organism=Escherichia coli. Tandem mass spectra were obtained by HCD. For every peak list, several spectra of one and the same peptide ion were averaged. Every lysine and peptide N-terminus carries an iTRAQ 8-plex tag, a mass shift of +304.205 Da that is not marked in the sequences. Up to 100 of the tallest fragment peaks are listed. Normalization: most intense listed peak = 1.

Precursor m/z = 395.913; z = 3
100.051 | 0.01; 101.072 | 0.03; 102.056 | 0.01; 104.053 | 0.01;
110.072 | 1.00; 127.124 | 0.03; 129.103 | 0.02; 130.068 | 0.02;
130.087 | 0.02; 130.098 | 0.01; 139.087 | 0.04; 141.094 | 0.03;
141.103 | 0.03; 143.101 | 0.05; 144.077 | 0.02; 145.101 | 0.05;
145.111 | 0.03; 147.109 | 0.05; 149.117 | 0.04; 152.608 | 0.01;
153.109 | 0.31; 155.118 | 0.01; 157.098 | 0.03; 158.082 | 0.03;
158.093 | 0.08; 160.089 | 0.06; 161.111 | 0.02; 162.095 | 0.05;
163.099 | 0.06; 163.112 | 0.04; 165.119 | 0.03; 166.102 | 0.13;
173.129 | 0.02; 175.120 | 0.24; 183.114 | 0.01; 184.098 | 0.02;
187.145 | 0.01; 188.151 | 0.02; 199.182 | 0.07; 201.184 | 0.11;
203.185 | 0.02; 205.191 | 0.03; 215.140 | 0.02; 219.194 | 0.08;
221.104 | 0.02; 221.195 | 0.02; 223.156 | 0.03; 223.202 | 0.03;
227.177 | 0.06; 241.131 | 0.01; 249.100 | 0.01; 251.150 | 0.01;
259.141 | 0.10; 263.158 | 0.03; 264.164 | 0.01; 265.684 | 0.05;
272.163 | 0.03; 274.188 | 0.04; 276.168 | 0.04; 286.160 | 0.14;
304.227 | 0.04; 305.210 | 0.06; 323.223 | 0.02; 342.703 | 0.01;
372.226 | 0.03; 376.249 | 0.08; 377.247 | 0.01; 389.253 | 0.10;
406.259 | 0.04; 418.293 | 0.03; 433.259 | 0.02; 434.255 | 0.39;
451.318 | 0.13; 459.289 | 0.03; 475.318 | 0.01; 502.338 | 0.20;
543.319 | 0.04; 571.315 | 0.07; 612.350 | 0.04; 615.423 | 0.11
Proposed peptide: EHLLLTR
Certainty: near certain
Not ruled out: nothing close
Mods: only the fixed ones
Formula: C46[13C]7H92N15[15N]O14
Theoretical neutral mass: 1184.7184 Da
Share of listed intensity explained: 56%
Cleavages seen: 6 of 6
Order taken from the database: none
Annotation: imm(H) 110.072 | b1 434.255 | y1 175.120 | y4 502.338 | b2^2 286.160 | y5 615.423 | y3 389.253 | y2-NH3 259.141 | y1-NH3 158.093 | b2 571.315 | internal-LL-CO 199.182 | internal-LL 227.177 | intact tag 305.210 | a1 406.259 | y2 276.168 | a2 543.319 | internal-HL-CO 223.156 | y3-NH3 372.226 | internal-LT 215.140 | internal-LT-CO 187.145 | internal-HL 251.150 | imm(E) 102.056 | b3^2 342.703